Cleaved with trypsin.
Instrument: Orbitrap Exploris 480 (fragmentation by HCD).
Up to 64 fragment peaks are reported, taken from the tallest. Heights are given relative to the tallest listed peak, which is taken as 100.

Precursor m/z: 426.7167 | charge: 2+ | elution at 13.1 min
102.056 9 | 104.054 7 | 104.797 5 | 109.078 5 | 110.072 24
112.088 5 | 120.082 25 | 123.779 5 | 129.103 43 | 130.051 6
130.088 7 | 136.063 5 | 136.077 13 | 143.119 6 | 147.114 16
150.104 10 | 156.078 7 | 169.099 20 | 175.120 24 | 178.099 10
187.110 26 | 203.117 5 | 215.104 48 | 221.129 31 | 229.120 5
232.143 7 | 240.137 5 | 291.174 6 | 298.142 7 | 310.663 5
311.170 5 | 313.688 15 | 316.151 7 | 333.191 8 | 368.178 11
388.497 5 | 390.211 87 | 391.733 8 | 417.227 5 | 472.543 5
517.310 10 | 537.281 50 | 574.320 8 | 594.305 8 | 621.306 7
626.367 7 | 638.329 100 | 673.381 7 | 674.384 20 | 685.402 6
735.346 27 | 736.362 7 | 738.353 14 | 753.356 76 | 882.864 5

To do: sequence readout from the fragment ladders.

The precursor is at m/z 426.7167, its charge is 2+, and its neutral mass is 851.419 Da.

y ladder (C-terminus first), start = water + proton (19.018):
y1 175.120: +156.102 = R
y2 232.143: +57.023 = G
y3 333.191: +101.048 = T
y4 390.211: +57.020 = G
y5 537.281: +147.070 = F
y6 638.329: +101.048 = T
y7 753.356: +115.027 = D
The whole peptide (MH+) lies 99.07 above the last y ion, matching V

Series: b; read from: N-terminus; start: a proton (1.007):
b2 215.104: +214.097 = a gap that could be D + V
b3 316.151: +101.047 = T

The matching sequence is VDTFGTGR, which has a calculated mass of 851.414 Da.

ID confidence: 99%
Annotated peaks:
175.12,y1+
232.14,y2+
333.19,y3+
390.21,y4+
537.28,y5+
638.33,y6+
753.36,y7+
215.10,b2+
316.15,b3+
621.31,y6-NH3+
310.66,y6-H2O++
735.35,y7-H2O+
368.18,y7-H2O++
298.14,b3-H2O+
187.11,a2+
112.09,immonium R-NH3
120.08,immonium F